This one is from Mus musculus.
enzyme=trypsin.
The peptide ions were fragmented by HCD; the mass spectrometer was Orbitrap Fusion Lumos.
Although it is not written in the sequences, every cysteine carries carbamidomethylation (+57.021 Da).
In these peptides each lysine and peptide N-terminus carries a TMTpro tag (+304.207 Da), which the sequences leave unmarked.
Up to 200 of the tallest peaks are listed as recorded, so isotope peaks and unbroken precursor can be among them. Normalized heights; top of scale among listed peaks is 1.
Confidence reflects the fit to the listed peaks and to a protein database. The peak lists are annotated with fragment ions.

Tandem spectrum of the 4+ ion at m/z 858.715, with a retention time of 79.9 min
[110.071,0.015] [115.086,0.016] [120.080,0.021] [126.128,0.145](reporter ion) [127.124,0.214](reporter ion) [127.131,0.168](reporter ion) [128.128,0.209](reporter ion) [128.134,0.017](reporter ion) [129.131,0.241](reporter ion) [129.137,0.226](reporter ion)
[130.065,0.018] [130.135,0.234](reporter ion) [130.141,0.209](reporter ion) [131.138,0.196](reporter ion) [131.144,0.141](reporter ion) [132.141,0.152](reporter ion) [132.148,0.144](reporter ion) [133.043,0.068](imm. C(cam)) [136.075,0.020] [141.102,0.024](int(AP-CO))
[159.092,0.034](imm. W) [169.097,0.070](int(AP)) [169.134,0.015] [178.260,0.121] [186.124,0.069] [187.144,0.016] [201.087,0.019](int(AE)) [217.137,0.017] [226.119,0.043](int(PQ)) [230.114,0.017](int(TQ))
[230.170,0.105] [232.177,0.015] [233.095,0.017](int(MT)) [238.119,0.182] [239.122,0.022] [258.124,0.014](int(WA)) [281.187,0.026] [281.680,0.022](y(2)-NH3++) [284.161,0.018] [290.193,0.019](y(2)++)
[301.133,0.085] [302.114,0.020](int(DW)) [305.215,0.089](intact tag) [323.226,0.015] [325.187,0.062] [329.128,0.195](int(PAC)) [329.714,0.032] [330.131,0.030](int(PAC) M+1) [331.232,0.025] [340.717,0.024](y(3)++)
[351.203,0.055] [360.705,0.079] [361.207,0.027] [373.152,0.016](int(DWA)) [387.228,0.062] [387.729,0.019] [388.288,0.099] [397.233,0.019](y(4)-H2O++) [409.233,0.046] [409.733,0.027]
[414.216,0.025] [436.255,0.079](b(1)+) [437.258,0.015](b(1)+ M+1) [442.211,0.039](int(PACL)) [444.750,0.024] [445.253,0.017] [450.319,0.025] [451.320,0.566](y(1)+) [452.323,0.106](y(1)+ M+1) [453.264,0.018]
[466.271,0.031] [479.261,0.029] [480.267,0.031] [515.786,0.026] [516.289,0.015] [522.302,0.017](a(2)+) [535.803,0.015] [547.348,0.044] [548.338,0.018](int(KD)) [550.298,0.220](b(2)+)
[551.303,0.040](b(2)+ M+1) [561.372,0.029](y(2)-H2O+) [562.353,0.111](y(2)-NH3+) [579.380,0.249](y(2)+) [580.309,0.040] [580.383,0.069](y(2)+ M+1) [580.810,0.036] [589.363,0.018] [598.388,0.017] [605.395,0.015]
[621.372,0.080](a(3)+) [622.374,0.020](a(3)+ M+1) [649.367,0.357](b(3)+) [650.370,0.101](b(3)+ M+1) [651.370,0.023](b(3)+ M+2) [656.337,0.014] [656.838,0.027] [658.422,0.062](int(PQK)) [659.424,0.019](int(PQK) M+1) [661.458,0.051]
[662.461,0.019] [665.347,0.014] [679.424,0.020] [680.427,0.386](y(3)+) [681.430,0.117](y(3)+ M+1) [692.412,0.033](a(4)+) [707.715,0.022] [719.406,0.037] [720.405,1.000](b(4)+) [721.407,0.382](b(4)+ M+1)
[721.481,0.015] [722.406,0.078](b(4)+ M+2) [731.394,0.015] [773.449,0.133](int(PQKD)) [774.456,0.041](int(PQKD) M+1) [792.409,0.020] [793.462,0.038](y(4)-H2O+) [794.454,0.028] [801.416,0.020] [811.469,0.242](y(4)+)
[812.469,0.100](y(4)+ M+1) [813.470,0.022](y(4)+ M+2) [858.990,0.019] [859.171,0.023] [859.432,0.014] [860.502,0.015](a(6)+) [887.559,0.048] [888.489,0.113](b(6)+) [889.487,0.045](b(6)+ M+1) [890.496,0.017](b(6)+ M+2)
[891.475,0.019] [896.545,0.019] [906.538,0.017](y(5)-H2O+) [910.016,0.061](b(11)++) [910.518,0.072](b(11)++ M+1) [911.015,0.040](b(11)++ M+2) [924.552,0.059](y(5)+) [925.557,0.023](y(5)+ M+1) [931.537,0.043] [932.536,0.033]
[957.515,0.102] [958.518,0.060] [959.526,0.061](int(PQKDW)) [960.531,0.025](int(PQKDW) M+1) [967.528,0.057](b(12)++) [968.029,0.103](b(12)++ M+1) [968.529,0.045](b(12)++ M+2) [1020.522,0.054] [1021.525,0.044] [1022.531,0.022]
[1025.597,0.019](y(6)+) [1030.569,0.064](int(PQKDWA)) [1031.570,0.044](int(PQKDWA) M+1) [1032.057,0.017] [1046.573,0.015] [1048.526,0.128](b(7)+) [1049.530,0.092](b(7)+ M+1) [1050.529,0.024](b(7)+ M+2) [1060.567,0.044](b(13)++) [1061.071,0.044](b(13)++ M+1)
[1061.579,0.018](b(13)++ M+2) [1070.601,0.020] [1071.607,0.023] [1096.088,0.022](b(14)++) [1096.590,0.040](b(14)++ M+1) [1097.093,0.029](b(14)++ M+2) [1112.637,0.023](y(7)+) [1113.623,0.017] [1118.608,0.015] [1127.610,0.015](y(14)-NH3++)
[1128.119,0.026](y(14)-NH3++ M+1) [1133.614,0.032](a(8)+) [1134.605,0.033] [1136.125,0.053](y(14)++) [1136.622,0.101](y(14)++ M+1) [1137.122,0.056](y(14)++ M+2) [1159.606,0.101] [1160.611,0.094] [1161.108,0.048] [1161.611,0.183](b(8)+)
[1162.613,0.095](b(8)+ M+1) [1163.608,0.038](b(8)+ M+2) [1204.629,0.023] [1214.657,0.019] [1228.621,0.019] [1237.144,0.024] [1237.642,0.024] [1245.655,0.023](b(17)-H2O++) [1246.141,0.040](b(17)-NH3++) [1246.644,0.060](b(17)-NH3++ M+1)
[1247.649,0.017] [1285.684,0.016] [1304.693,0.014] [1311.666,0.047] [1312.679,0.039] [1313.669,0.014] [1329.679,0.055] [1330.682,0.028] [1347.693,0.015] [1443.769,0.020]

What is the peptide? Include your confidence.
MNVAPACLPQKDWAESTLMTQK
ID confidence: 0.99

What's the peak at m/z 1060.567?
The signal at m/z 1060.567 corresponds to b(13)++, namely the first 13 residues (MNVAPACLPQKDW), charge 2+.

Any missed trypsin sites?
1; cleavage was missed after K11.

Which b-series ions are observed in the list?
b1, b2, b3, b4, b6, b7, b8, b11, b12, b13 and b14.